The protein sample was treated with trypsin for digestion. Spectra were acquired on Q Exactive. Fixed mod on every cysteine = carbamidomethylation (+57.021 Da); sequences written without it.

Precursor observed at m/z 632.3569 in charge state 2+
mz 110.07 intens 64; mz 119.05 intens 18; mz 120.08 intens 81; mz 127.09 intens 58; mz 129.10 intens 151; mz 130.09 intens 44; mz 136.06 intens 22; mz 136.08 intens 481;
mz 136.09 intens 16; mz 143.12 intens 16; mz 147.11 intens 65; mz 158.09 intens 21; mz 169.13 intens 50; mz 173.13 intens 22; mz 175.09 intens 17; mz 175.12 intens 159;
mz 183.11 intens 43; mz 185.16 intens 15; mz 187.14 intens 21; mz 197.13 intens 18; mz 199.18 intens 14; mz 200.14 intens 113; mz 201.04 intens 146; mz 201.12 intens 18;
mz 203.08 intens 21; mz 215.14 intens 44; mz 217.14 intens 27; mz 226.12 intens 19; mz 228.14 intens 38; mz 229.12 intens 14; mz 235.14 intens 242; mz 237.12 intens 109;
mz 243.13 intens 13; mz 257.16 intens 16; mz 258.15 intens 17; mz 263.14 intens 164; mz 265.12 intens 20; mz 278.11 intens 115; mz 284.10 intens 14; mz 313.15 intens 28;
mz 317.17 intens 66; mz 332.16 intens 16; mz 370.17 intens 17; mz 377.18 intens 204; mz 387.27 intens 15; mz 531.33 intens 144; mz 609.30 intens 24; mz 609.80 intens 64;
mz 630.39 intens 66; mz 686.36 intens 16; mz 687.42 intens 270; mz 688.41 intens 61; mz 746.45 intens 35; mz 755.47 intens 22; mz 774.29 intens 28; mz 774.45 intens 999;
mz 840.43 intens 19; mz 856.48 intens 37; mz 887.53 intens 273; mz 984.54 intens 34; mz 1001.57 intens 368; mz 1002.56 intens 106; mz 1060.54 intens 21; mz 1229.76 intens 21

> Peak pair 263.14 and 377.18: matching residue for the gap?
Observed difference: 114.04. Matching residue: asparagine (N). Residue mass: 114.04.

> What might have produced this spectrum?
VYNISGVGSIVR
P(correct): 99%
Alternative assignments: none close

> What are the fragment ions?
y1 +R at 175.12 | y3 +IV at 387.27 | y5 +GS at 531.33 | y6 +V at 630.39 | y7 +G at 687.42 | y8 +S at 774.45 | y9 +I at 887.53 | y10 +N at 1001.57 | b2 +VY at 263.14 | b3 +N at 377.18 | y1-17 at 158.09 | y2-17 at 257.16 | y10-17 at 984.54 | a2 at 235.14 | internal IS-28 at 173.13 | internal IS-18 at 183.11 | internal NI-28 at 200.14 | internal IS at 201.12 | internal NI at 228.14 | internal ISG at 258.15 | internal YN at 278.11 | immonium Y at 136.08

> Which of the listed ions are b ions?
b2 and b3.

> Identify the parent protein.
Actin-related protein 2/3 complex subunit 5 (724128, A0A7M7LQF8), residues 138 to 149.

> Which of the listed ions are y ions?
y1, y3, y5, y6, y7, y8, y9 and y10.

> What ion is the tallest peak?
m/z 774.45: y8, the last 8 residues (SGVGSIVR), charge 1+.